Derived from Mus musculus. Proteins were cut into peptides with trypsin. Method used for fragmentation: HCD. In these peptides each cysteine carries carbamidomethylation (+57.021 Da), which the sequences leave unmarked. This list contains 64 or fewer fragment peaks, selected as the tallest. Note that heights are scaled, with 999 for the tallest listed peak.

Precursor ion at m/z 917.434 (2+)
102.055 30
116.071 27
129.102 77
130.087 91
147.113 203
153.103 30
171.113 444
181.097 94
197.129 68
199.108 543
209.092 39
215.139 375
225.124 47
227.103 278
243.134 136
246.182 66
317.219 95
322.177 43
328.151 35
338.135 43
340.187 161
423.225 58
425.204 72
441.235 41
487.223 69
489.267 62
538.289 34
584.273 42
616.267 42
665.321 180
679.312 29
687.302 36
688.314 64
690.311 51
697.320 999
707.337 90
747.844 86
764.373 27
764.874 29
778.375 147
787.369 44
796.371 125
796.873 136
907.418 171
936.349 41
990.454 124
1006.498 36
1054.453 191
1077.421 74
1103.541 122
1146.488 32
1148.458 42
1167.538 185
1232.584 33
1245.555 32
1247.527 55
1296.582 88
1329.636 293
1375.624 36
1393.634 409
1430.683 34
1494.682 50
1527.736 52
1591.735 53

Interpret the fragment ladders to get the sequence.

For the precursor at m/z 917.434 in charge state 2+, the neutral mass is 1832.853 Da.

Take water plus a proton (19.018) as the start and read the y series from the C-terminus:
y1 147.113: +128.095 = K
y2 246.182: +99.069 = V
y3 317.219: +71.037 = A
y5 489.267: +172.048 = a gap, perhaps D + G
y(n) 707.337: +218.070 = a gap, perhaps A + M(+15.99), or M + S
y(n) 778.375: +71.038 = A
y(n) 907.418: +129.043 = E
y(n) 1054.453: +147.035 = M(+15.99)
y(n) 1167.538: +113.085 = L/I
y(n) 1296.582: +129.044 = E
y(n) 1393.634: +97.052 = P
y(n) 1494.682: +101.048 = T
y(n) 1591.735: +97.053 = P
The gap from the last y ion to the whole peptide (MH+) is 242.13, which corresponds to a gap, perhaps E + L/I, or K + N

The b series goes from the N-terminus, and its starting value is a proton (1.007):
b2 243.134: +242.127 = a gap, perhaps E + L/I, or K + N
b3 340.187: +97.053 = P
b4 441.235: +101.048 = T
b5 538.289: +97.054 = P

So far the sequence reads [242.127 Da]PTPELM[Oxidation]EA[218.070 Da][172.048 Da]AVK, with masses in place of the unread parts. Mass does not tell L from I, so L stands for either.

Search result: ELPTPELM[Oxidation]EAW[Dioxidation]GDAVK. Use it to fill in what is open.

242.127 = EL (calculated 242.127)
218.070 = W[Dioxidation] (calculated 218.069)
172.048 = GD (calculated 172.048)
Calculated mass 1832.850 Da; observed 1832.853 Da.

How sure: very likely
Peaks accounted for: 102.055 [a1], 129.102 [y1-H2O], 130.087 [y1-NH3], 147.113 [y1], 171.113 [int AV], 181.097 [int PT-H2O], 199.108 [int PT], 209.092 [int PE-H2O], 215.139 [a2], 225.124 [b2-H2O], 227.103 [int PE], 243.134 [b2], 246.182 [y2], 317.219 [y3], 322.177 [b3-H2O], 328.151 [int TPE], 340.187 [b3], 423.225 [b4-H2O], 425.204 [int PTPE], 441.235 [b4], 487.223 [int PELM[Oxidation]], 489.267 [y5], 538.289 [b5], 584.273 [y10 2+], 616.267 [int PELM[Oxidation]E], 665.321 [y12-CH4SO 2+], 687.302 [int PELM[Oxidation]EA], 688.314 [y12-H2O 2+], 690.311 [y6-NH3], 697.320 [y12 2+], 707.337 [y6], 747.844 [y13 2+], 764.373 [y14-CH4SO 2+], 764.874 [y14-CH4SO 2+ M+1], 778.375 [y7], 787.369 [y14-H2O 2+], 796.371 [y14 2+], 796.873 [y14 2+ M+1], 907.418 [y8], 990.454 [y9-CH4SO], 1054.453 [y9], 1103.541 [y10-CH4SO], 1167.538 [y10], 1232.584 [y11-CH4SO], 1296.582 [y11], 1329.636 [y12-CH4SO], 1375.624 [y12-H2O], 1393.634 [y12], 1430.683 [y13-CH4SO], 1494.682 [y13], 1527.736 [y14-CH4SO], 1591.735 [y14]